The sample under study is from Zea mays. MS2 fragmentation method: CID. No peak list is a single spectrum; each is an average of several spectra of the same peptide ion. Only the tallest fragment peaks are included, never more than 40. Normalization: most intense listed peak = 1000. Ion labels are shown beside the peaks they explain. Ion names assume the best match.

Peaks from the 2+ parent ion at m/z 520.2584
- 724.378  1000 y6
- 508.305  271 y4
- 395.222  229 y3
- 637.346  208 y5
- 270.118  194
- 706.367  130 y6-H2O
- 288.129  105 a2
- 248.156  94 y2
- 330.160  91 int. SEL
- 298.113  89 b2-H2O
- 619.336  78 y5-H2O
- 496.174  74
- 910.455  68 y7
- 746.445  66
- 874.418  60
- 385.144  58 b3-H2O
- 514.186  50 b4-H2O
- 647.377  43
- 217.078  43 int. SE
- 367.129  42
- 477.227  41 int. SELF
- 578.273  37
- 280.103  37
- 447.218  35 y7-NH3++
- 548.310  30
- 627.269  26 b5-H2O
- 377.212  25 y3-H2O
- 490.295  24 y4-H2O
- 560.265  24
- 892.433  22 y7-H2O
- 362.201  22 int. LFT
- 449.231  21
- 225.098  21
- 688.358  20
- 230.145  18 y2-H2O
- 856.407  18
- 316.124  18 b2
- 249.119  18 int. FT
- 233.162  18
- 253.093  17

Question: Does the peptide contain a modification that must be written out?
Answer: Modifications to report: none.

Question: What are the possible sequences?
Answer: EWSELFTK
Reliability: 99%

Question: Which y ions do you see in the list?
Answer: y2, y3, y4, y5, y6 and y7.

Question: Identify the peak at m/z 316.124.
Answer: Assignment for m/z 316.124: b2, i.e. the first 2 residues (EW), charge 1+.

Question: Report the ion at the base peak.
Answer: m/z 724.378 is due to y6, that is, the last 6 residues (SELFTK), charge 1+.